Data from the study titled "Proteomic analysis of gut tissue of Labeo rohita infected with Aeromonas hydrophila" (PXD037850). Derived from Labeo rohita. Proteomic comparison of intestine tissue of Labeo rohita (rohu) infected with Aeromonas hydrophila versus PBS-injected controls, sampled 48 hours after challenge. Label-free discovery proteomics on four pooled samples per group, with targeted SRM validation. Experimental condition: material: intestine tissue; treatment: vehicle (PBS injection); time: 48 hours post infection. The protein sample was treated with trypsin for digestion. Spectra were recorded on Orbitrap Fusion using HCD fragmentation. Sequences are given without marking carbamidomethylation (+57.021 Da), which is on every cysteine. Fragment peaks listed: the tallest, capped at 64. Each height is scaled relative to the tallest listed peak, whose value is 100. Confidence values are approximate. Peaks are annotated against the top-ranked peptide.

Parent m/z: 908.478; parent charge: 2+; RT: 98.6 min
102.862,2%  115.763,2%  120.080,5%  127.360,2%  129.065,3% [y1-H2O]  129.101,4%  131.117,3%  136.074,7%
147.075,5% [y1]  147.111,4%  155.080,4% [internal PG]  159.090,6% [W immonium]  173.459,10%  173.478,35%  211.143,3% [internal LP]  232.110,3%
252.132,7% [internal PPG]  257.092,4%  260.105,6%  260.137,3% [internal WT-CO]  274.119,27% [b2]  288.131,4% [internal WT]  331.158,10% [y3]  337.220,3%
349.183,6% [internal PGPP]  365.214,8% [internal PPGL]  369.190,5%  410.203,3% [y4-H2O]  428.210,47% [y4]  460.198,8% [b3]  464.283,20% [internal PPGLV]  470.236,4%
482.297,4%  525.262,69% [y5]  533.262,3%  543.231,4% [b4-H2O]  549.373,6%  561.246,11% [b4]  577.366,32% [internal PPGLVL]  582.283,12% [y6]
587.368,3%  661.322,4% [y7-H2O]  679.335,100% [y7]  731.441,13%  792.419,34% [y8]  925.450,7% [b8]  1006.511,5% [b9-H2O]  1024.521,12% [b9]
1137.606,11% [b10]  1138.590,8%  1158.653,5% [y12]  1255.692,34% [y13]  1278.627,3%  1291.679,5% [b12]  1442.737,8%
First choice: LCWTPPGLVLPGPPPSQ
Probability correct: 0.99
Formula: C85H130N20O22S; Calculated monoisotopic mass: 1814.9389 Da; Intensity explained: 78%; Bond coverage: 12 of 16; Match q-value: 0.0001; Observed mass: 1814.941 Da; Residues whose order the peaks leave open: L1-C2, P6-L8, P15-S16